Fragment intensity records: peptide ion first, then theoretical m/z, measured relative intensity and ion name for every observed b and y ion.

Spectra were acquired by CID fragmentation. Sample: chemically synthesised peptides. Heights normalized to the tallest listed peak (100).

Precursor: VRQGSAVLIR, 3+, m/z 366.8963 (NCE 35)
128.592,1% [b2(2+)]
144.605,1% [y2(2+)]
175.119,3% [y1]
192.621,1% [b3(2+)]
201.147,16% [y3(2+)]
221.132,1% [b4(2+)]
250.681,33% [y4(2+)]
256.177,8% [b2]
264.648,7% [b5(2+)]
288.203,43% [y2]
300.167,18% [b6(2+)]
329.716,1% [y6(2+)]
349.701,57% [b7(2+)]
358.227,1% [y7(2+)]
384.235,2% [b3]
401.287,100% [y3]
406.243,33% [b8(2+)]
422.256,2% [y8(2+)]
441.257,1% [b4]
462.785,2% [b9(2+)]
500.307,31% [y9(2+)]
500.355,31% [y4]
528.289,8% [b5]
571.393,8% [y5]
599.326,34% [b6]
658.425,1% [y6]
698.394,8% [b7]
715.446,1% [y7]
811.478,1% [b8]

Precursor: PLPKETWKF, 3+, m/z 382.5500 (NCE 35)
166.086,12% [y1]
211.144,20% [b2]
218.650,1% [b4(2+)]
283.171,3% [b5(2+)]
291.158,1% [y4(2+)]
294.181,10% [y2]
333.695,5% [b6(2+)]
419.727,1% [y6(2+)]
426.734,1% [b7(2+)]
436.292,1% [b4]
468.253,100% [y7(2+)]
480.261,1% [y3]
490.782,7% [b8(2+)]
524.795,14% [y8(2+)]
565.334,2% [b5]
581.308,3% [y4]
666.382,5% [b6]
710.351,3% [y5]
838.446,1% [y6]
852.461,1% [b7]
935.499,1% [y7]

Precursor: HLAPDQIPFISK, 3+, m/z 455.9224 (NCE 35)
147.113,1% [y1]
174.118,1% [y3(2+)]
210.124,1% [b4(2+)]
234.145,1% [y2]
251.150,1% [b2]
267.637,1% [b5(2+)]
296.179,29% [y5(2+)]
322.187,3% [b3]
331.666,19% [b6(2+)]
347.229,2% [y3]
352.721,4% [y6(2+)]
388.208,58% [b7(2+)]
416.750,2% [y7(2+)]
419.240,1% [b4]
474.263,1% [y8(2+)]
494.297,1% [y4]
510.269,1% [b9(2+)]
522.790,1% [y9(2+)]
534.267,4% [b5]
558.308,1% [y10(2+)]
566.811,2% [b10(2+)]
591.350,100% [y5]
610.327,1% [b11(2+)]
662.326,45% [b6]
704.434,8% [y6]
775.410,10% [b7]
832.493,1% [y7]
1019.531,1% [b9]

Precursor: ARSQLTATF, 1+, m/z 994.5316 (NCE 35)
315.178,13% [b3]
338.171,2% [y3]
439.219,3% [y4]
443.236,18% [b4]
552.303,7% [y5]
556.320,17% [b5]
657.368,18% [b6]
680.361,4% [y6]
728.405,43% [b7]
767.393,10% [y7]
829.453,100% [b8]
923.495,10% [y8]

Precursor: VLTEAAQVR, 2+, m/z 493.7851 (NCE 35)
175.119,6% [y1]
213.160,28% [b2]
237.145,1% [y4(2+)]
274.187,12% [y2]
314.207,10% [b3]
337.185,1% [y6(2+)]
387.709,36% [y7(2+)]
402.246,16% [y3]
443.250,11% [b4]
444.251,5% [y8(2+)]
473.283,26% [y4]
514.287,11% [b5]
544.320,27% [y5]
585.324,8% [b6]
673.363,26% [y6]
713.383,7% [b7]
774.410,100% [y7]
812.451,9% [b8]
887.495,2% [y8]

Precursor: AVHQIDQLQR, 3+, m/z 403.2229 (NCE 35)
152.092,1% [y2(2+)]
171.113,2% [b2]
175.119,8% [y1]
208.634,2% [y3(2+)]
218.619,1% [b4(2+)]
272.664,4% [y4(2+)]
275.161,4% [b5(2+)]
303.178,31% [y2]
308.172,3% [b3]
330.177,5% [y5(2+)]
332.674,40% [b6(2+)]
386.719,13% [y6(2+)]
396.704,100% [b7(2+)]
416.262,33% [y3]
436.230,10% [b4]
453.246,9% [b8(2+)]
517.275,7% [b9(2+)]
519.278,10% [y8(2+)]
544.320,21% [y4]
549.314,5% [b5]
659.347,11% [y5]
664.341,6% [b6]
792.400,3% [b7]
905.484,1% [b8]

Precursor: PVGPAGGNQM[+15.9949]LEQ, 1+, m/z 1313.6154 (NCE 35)
422.240,1% [b5]
479.261,2% [b6]
536.238,7% [y4]
536.283,7% [b7]
650.326,7% [b8]
664.297,2% [y5]
778.340,12% [y6]
778.384,12% [b9]
835.361,3% [y7]
892.383,7% [y8]
925.420,12% [b10]
963.420,1% [y9]
1038.504,25% [b11]
1060.473,23% [y10]
1117.494,100% [y11]
1167.546,43% [b12]
1216.563,3% [y12]

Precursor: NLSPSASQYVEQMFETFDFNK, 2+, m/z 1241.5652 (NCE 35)
408.224,7% [y3]
412.219,1% [b4]
499.251,4% [b5]
523.251,18% [y4]
570.288,3% [b6]
653.792,2% [y10(2+)]
657.320,4% [b7]
670.320,20% [y5]
718.314,2% [y11(2+)]
767.848,4% [y12(2+)]
771.367,48% [y6]
785.379,5% [b8]
849.379,2% [y13(2+)]
900.410,43% [y7]
913.409,9% [y14(2+)]
948.442,9% [b9]
956.925,2% [y15(2+)]
1035.959,4% [y17(2+)]
1047.478,73% [y8]
1047.510,73% [b10]
1176.553,16% [b11]
1178.519,46% [y9]
1304.612,13% [b12]
1306.577,37% [y10]
1435.620,100% [y11]
1435.652,100% [b13]
1534.688,47% [y12]
1582.721,12% [b14]
1697.752,56% [y13]
1711.763,16% [b15]
1812.811,7% [b16]
1825.810,16% [y14]
1912.842,35% [y15]
1959.879,7% [b17]
1983.879,12% [y16]

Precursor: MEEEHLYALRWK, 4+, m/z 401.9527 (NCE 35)
147.113,2% [y1]
163.769,1% [y3(3+)]
167.100,1% [y2(2+)]
225.143,1% [y5(3+)]
245.150,1% [y3(2+)]
261.090,7% [b2]
279.497,1% [y6(3+)]
317.192,2% [y7(3+)]
328.621,4% [b5(2+)]
333.192,1% [y2]
337.211,2% [y5(2+)]
362.878,5% [y8(3+)]
385.163,5% [b6(2+)]
390.133,100% [b3]
418.742,6% [y6(2+)]
424.873,1% [b10(3+)]
448.907,17% [y10(3+)]
466.695,1% [b7(2+)]
475.285,7% [y7(2+)]
489.293,3% [y3]
491.921,42% [y11(3+)]
502.213,2% [b8(2+)]
519.176,1% [b4]
558.755,1% [b9(2+)]
602.377,1% [y4]
608.335,2% [y9(2+)]
656.234,3% [b5]
672.857,4% [y10(2+)]
673.414,4% [y5]

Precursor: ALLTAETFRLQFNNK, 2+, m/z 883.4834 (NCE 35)
261.156,3% [y2]
298.213,6% [b3]
375.199,15% [y3]
399.260,5% [b4]
460.259,1% [y7(2+)]
470.297,7% [b5]
502.282,1% [b9(2+)]
522.267,47% [y4]
584.317,6% [y9(2+)]
599.340,5% [b6]
648.838,8% [y10(2+)]
650.326,15% [y5]
684.357,17% [y11(2+)]
696.388,6% [b12(2+)]
700.388,8% [b7]
734.881,54% [y12(2+)]
753.409,10% [b13(2+)]
763.410,19% [y6]
810.431,13% [b14(2+)]
847.456,20% [b8]
919.511,26% [y7]
1003.557,47% [b9]
1066.579,25% [y8]
1116.641,47% [b10]
1167.627,37% [y9]
1244.700,100% [b11]
1296.670,31% [y10]
1367.707,22% [y11]
1391.768,41% [b12]
1468.754,20% [y12]
1505.811,27% [b13]
1581.838,2% [y13]
1619.854,16% [b14]

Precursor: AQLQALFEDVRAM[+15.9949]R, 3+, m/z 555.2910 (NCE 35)
175.119,1% [y1]
197.099,1% [y3(2+)]
200.103,45% [b2]
275.150,1% [y4(2+)]
313.187,20% [b3]
322.154,1% [y2]
324.684,23% [y5(2+)]
382.198,4% [y6(2+)]
393.191,1% [y3]
441.246,8% [b4]
446.719,10% [y7(2+)]
512.283,11% [b5]
576.795,24% [y9(2+)]
625.367,6% [b6]
636.341,1% [b11(2+)]
648.361,4% [y5]
676.343,100% [y11(2+)]
732.885,4% [y12(2+)]
745.377,1% [b13(2+)]
763.388,2% [y6]
772.435,2% [b7]
796.914,2% [y13(2+)]
892.431,1% [y7]
901.478,1% [b8]
1016.505,4% [b9]
1039.499,1% [y8]
1115.573,1% [b10]